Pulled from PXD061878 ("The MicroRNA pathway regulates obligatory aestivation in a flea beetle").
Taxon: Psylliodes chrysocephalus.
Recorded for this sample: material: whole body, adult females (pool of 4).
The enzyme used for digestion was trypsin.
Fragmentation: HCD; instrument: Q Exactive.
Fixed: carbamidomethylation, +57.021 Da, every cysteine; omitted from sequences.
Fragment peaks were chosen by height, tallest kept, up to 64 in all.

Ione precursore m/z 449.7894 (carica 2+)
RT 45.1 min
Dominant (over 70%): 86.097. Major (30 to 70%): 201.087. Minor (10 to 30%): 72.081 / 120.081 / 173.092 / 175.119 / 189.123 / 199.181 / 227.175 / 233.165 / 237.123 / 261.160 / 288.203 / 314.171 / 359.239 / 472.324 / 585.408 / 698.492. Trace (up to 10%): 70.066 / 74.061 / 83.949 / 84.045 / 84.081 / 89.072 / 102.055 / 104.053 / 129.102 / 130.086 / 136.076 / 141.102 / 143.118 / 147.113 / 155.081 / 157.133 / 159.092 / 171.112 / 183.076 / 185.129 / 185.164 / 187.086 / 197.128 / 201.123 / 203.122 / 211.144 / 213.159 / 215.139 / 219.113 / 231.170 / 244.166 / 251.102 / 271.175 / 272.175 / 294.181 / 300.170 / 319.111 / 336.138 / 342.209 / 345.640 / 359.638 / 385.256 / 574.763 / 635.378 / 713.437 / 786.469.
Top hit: AEILIALR
Confidence: very high
Other possibilities: nothing close
Precursor error: -0.6 ppm | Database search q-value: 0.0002 | Protein: Beta-catenin-interacting ICAT domain-containing protein (PSYICH_LOCUS8510, A0A9P0GGE0) | Organism: Psylliodes chrysocephalus | Precursor neutral mass: 897.564 Da | Order not shown by the fragments: A1-E2
Annotated peaks:
m/z 84.05: immonium E-H2O
m/z 86.10: immonium L/I
m/z 102.06: immonium E
m/z 157.13: int IA-CO
m/z 173.09: a2
m/z 175.12: y1
m/z 183.08: b2-H2O
m/z 185.13: int IA
m/z 199.18: int IL-CO
m/z 201.09: b2
m/z 227.18: int IL
m/z 271.18: y2-NH3
m/z 288.20: y2
m/z 314.17: b3
m/z 342.21: y3-NH3
m/z 359.24: y3
m/z 472.32: y4
m/z 585.41: y5
m/z 698.49: y6